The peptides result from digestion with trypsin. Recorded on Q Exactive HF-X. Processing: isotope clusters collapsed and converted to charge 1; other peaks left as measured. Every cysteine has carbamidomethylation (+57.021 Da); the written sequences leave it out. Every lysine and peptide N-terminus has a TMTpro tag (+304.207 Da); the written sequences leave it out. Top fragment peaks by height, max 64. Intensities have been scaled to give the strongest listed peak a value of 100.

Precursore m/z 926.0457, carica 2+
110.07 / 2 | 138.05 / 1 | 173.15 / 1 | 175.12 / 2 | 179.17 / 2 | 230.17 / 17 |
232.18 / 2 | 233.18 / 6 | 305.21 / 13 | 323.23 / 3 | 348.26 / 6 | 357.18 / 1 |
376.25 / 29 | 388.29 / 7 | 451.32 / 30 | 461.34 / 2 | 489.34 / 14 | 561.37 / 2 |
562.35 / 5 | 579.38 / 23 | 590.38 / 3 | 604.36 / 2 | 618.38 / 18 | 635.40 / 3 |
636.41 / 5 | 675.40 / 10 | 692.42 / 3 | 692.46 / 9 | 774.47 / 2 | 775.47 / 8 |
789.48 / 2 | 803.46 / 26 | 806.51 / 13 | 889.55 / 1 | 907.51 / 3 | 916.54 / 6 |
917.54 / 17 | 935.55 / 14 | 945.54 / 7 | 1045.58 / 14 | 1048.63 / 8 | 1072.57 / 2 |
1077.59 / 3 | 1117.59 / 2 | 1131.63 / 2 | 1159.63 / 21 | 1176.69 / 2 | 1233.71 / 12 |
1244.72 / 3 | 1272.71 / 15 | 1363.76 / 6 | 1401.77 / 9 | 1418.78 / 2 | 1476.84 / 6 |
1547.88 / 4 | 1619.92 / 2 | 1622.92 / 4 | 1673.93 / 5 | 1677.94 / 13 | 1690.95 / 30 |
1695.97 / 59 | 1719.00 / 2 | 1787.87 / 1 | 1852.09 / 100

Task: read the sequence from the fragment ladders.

In neutral form, the 2+ precursor at m/z 926.0457 has a mass of 1850.077 Da.

y-ion series, C-terminus onward, starting at 19.018 (water plus a proton):
y1 451.32: +432.30 = K(+304.21)
y2 579.38: +128.06 = Q
y3 692.46: +113.08 = L/I
y4 806.51: +114.05 = N
y5 935.55: +129.04 = E
y6 1048.63: +113.08 = L/I
y7 1176.69: +128.06 = Q
y8 1233.71: +57.02 = G
What is left from the last y ion to MH+: 617.37 = a stretch of undetermined residues

b series read N-terminus first; origin at a proton (1.007):
b1 376.25: +375.24 = A with the terminal +304.21
b2 489.34: +113.09 = L/I
b3 618.38: +129.04 = E
b4 675.40: +57.02 = G
b5 803.46: +128.06 = Q
b6 916.54: +113.08 = L/I
b7 1045.58: +129.04 = E
b8 1159.63: +114.05 = N
b9 1272.71: +113.08 = L/I
Last b -> MH+ - H2O (whole peptide): 560.36 = a gap that could be K(+304.21) + Q

The match is the peptide ALEGQIENIQK. Its calculated mass is 1850.076 Da. The steps do not tell L from I, so the letters chosen there are not shown by the ladders.

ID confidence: 99%
Assignments:
  451.32 y1
  579.38 y2
  692.46 y3
  806.51 y4
  935.55 y5
  1048.63 y6
  1176.69 y7
  1233.71 y8
  376.25 b1
  489.34 b2
  618.38 b3
  675.40 b4
  803.46 b5
  916.54 b6
  1045.58 b7
  1159.63 b8
  1272.71 b9
  561.37 y2-H2O
  562.35 y2-NH3
  789.48 y4-NH3
  348.26 a1
  461.34 a2
  590.38 a3
  775.47 a5
  1131.63 a8
  1244.72 a9
  917.54 p-NH3++
  357.18 int(IEN)
  305.21 whole tag